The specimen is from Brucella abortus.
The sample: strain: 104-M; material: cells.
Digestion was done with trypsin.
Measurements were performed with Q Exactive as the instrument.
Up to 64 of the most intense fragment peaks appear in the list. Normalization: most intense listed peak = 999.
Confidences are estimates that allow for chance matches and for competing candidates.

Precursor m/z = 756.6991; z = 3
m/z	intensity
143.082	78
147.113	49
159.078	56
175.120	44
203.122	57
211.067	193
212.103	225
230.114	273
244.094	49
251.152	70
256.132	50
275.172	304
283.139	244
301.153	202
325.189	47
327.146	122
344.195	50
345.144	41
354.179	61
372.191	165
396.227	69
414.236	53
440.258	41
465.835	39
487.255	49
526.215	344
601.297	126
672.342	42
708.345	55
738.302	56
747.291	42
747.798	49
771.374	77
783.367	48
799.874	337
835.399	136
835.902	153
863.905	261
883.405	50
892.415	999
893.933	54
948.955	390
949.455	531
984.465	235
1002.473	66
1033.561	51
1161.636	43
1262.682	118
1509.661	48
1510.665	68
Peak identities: b2 (143.082) | y1 (147.113) | int(AS) (159.078) | b3-H2O (212.103) | b3 (230.114) | int(DGA) (244.094) | y3 (275.172) | b4-H2O (283.139) | b4 (301.153) | a5 (344.195) | b5-H2O (354.179) | b5 (372.191) | y5 (487.255) | y7 (601.297) | y8 (672.342) | y17^2 (771.374) | y9-NH3 (783.367) | y18^2 (799.874) | y19^2 (835.399) | y19^2 isotope (835.902) | y20^2 (863.905) | y21-H2O^2 (883.405) | y21^2 (892.415) | y22^2 (948.955) | y22^2 isotope (949.455) | y23^2 (984.465) | y11 (1002.473)
Best candidate: AASAALGGAGGGGRPDMAQAGGPDGAK
Confidence: near certain, 99%
Alternative assignments: nothing close
PTMs: none
Formula: C91H150N32O34S
Theoretical neutral mass: 2267.0713 Da
Error: +1.8 ppm
Bonds covered: 15 of 26
Species: Brucella abortus
Measured neutral mass: 2267.075 Da
Order not fixed by the main ion series: G11-D16, M17-Q19, P23-D24, G25-A26